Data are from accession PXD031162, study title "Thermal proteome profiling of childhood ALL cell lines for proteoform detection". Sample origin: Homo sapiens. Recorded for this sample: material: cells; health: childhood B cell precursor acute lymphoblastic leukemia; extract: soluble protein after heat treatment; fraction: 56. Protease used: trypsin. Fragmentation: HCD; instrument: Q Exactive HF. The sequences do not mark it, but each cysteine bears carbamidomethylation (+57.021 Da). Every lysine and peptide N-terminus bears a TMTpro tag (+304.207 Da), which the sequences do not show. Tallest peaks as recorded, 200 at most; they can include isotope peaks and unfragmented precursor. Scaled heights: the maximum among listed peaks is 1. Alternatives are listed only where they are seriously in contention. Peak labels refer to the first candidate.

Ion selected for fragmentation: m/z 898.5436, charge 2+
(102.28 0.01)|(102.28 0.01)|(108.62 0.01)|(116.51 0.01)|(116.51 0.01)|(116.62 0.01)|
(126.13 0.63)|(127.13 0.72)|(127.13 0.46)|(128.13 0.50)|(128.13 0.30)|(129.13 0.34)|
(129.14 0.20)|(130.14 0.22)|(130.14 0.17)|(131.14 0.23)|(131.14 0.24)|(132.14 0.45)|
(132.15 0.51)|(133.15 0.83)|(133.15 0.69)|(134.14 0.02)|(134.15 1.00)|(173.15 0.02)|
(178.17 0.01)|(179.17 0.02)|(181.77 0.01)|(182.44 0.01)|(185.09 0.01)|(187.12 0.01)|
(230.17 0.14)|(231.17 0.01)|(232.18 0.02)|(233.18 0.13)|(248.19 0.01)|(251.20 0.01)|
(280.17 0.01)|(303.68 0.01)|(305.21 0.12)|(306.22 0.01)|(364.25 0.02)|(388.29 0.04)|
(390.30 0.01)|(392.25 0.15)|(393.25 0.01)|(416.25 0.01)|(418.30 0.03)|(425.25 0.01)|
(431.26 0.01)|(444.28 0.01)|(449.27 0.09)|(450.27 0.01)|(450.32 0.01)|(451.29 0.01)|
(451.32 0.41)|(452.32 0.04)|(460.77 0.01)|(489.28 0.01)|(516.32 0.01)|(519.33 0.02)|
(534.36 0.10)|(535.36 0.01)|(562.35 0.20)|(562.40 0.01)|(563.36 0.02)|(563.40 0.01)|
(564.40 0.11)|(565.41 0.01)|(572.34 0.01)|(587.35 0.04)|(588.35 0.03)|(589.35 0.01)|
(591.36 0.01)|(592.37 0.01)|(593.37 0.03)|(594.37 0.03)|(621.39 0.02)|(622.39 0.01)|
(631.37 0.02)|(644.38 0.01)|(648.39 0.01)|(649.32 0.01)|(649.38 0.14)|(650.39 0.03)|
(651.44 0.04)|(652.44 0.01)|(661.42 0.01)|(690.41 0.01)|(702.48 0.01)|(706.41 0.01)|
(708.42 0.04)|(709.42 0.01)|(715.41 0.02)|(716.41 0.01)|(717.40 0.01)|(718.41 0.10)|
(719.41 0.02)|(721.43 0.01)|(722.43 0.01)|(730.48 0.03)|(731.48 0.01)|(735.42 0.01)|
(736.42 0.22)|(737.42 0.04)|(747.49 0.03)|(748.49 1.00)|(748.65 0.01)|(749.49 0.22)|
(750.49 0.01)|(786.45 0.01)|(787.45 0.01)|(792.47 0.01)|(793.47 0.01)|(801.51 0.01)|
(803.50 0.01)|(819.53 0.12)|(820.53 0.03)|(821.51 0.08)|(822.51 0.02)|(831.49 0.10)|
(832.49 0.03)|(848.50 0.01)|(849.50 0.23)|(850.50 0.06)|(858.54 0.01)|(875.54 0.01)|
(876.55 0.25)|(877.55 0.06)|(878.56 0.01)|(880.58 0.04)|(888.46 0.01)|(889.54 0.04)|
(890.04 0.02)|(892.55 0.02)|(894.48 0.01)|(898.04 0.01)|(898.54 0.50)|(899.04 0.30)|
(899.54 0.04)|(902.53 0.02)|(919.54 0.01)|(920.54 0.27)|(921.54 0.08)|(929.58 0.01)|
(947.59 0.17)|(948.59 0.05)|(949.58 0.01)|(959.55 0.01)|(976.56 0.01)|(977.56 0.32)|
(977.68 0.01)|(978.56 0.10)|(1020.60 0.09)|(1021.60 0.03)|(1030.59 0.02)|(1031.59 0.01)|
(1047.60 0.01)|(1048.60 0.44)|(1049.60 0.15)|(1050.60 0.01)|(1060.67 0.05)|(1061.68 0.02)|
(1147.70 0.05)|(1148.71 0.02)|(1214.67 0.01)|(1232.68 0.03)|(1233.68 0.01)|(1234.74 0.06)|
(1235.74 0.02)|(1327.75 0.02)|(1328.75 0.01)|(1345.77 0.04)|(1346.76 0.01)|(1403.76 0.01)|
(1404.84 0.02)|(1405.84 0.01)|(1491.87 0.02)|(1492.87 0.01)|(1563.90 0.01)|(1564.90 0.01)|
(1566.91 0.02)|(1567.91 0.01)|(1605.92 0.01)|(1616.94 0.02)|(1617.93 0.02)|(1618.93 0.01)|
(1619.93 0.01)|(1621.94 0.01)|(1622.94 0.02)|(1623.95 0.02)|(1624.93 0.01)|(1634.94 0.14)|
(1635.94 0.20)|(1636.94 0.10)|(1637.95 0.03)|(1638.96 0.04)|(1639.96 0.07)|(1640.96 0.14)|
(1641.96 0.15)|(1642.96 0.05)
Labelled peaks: 126.13 is reporter ion; 127.13 is reporter ion; 127.13 is reporter ion; 128.13 is reporter ion; 128.13 is reporter ion; 129.13 is reporter ion; 129.14 is reporter ion; 130.14 is reporter ion; 130.14 is reporter ion; 131.14 is reporter ion; 131.14 is reporter ion; 132.14 is reporter ion; 132.15 is reporter ion; 133.15 is reporter ion; 133.15 is reporter ion; 134.14 is reporter ion; 134.15 is reporter ion; 185.09 is internal-PS; 305.21 is tag ion; 306.22 is tag ion isotope; 364.25 is a1+; 392.25 is b1+; 393.25 is b1+ isotope; 431.26 is b2-H2O+; 449.27 is b2+; 450.27 is b2+ isotope; 451.32 is y1+; 452.32 is y1+ isotope; 534.36 is a3+; 535.36 is a3+ isotope; 562.35 is b3+; 563.36 is b3+ isotope; 564.40 is y2+; 565.41 is y2+ isotope; 621.39 is a4+; 622.39 is a4+ isotope; 631.37 is b4-H2O+; 649.38 is b4+; 650.39 is b4+ isotope; 651.44 is y3+; 652.44 is y3+ isotope; 708.42 is a5+; 709.42 is a5+ isotope; 718.41 is b5-H2O+; 719.41 is b5-H2O+ isotope; 730.48 is y4-H2O+; 731.48 is y4-H2O+ isotope; 736.42 is b5+; 737.42 is b5+ isotope; 748.49 is y4+; 749.49 is y4+ isotope; 750.49 is y4+ 2nd isotope; 801.51 is y5-H2O+; 819.53 is y5+; 820.53 is y5+ isotope; 821.51 is a6+; 822.51 is a6+ isotope; 831.49 is b6-H2O+; 832.49 is b6-H2O+ isotope; 849.50 is b6+; 850.50 is b6+ isotope; 858.54 is y6-H2O+; 876.55 is y6+; 877.55 is y6+ isotope; 878.56 is y6+ 2nd isotope; 889.54 is prec-H2O++; 890.04 is prec-H2O++ isotope; 892.55 is a7+; 898.54 is prec++; 899.04 is prec++ isotope; 899.54 is prec++ 2nd isotope; 902.53 is b7-H2O+; 920.54 is b7+; 921.54 is b7+ isotope; 929.58 is y7-H2O+; 947.59 is y7+; 948.59 is y7+ isotope; 959.55 is b8-H2O+; 977.56 is b8+; 978.56 is b8+ isotope; 1020.60 is a9+; 1021.60 is a9+ isotope; 1030.59 is b9-H2O+; 1031.59 is b9-H2O+ isotope; 1048.60 is b9+; 1049.60 is b9+ isotope; 1050.60 is b9+ 2nd isotope; 1060.67 is y8+; 1061.68 is y8+ isotope; 1147.70 is y9+; 1148.71 is y9+ isotope; 1214.67 is b11-H2O+; 1232.68 is b11+; 1233.68 is b11+ isotope; 1234.74 is y10+; 1235.74 is y10+ isotope; 1327.75 is b12-H2O+; 1328.75 is b12-H2O+ isotope; 1345.77 is b12+; 1346.76 is b12+ isotope; 1404.84 is y12+; 1405.84 is y12+ isotope
Best candidate: SGLSSLAGAPSLK
Posterior probability: 99%
Formula: C67[13C]14H140N16[15N]4O24
Intensity explained: 87%
Cleavages seen: 12 of 12
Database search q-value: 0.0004
Source protein: Centrosomal protein 43 (CEP43, O95684)
Location: 291-303
Species: Homo sapiens